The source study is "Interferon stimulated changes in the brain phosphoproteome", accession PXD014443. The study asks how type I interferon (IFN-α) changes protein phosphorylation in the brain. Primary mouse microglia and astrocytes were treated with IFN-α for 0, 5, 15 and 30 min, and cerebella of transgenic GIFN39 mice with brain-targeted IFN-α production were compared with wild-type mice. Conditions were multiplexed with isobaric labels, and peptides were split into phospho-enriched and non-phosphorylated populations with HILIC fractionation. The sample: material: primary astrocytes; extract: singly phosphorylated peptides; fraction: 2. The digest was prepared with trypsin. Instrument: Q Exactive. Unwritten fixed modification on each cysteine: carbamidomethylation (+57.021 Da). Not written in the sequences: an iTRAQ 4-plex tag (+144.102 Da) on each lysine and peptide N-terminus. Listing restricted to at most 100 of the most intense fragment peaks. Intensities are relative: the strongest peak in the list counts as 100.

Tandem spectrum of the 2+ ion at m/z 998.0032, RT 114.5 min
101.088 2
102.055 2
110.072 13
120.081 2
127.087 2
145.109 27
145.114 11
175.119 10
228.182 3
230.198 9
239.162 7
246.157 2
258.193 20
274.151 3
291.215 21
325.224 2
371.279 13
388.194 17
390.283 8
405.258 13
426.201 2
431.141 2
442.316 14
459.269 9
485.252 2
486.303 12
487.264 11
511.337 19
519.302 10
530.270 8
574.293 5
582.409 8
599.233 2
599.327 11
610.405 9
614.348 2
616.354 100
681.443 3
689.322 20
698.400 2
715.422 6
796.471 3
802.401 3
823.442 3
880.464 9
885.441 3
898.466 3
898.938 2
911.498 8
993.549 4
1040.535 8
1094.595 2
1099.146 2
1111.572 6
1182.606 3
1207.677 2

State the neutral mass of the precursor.
Evaluating 2 × (m/z − 1.00728) gives 1993.992 Da.

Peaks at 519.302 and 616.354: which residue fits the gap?
The gap comes to 97.052. The residue that fits is proline (P), residue mass 97.053.

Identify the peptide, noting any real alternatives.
{"LIAS(ph)VADDEAAVPNNK": "99%"}

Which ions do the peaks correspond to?
E immonium 102.055 | whole tag 145.109 | a1 230.198 | b1 258.193 | y1 291.215 | b2 371.279 | y2 405.258 | internal-ADDE 431.141 | b3 442.316 | b4-98 511.337 | y3 519.302 | y4-17 599.327 | b5-98 610.405 | y4 616.354 | b6-98 681.443 | y5-17 698.400 | y5 715.422 | b7-98 796.471 | b8-98 911.498 | b9-98 1040.535 | b10-98 1111.572 | b11-98 1182.606